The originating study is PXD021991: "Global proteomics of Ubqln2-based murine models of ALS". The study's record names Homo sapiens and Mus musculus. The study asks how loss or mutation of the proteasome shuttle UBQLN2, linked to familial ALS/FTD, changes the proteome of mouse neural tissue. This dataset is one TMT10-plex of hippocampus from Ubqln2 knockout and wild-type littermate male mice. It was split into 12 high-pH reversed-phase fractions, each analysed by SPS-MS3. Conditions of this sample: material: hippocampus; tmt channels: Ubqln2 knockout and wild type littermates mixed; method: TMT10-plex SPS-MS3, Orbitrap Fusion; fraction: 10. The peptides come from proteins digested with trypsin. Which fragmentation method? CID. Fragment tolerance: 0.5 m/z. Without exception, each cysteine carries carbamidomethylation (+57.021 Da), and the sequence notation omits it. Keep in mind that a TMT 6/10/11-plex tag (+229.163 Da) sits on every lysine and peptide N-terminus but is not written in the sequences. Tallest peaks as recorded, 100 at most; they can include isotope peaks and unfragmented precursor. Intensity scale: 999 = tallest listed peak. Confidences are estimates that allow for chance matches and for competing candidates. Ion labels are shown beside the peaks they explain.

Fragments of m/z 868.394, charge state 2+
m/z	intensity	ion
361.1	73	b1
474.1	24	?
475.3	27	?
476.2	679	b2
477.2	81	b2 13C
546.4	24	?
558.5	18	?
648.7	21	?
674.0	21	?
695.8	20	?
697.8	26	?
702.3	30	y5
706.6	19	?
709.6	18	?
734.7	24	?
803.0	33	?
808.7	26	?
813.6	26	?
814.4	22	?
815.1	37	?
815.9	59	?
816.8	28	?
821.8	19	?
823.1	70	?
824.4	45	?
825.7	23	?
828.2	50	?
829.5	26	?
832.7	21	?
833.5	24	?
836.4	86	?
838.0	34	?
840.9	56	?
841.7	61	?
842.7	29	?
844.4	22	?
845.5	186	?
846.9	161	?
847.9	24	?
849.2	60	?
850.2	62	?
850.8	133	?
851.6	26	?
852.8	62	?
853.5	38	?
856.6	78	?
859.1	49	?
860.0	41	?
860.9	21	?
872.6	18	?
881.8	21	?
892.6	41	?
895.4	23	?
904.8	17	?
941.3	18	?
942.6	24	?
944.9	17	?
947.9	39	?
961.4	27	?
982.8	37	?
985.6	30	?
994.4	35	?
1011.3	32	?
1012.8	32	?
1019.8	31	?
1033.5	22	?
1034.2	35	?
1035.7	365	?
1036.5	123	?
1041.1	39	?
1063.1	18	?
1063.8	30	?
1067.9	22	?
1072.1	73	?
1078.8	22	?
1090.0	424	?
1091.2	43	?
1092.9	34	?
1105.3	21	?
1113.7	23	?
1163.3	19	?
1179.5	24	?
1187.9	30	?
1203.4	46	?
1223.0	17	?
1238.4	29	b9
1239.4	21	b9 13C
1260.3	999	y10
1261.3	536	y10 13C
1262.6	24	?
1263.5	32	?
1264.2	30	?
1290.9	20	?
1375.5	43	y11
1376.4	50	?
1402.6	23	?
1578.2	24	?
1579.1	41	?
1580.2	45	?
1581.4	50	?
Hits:
  MDPSCTIGFYCR (highly likely)
Mods: only the fixed ones | Elemental formula: C71[13C]4H115N18[15N]O22S3 | Theoretical neutral mass: 1734.7731 Da | Explained intensity: 37% | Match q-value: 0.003 | Residues the ladder does not order: P3-I7, G8-F9, Y10-R12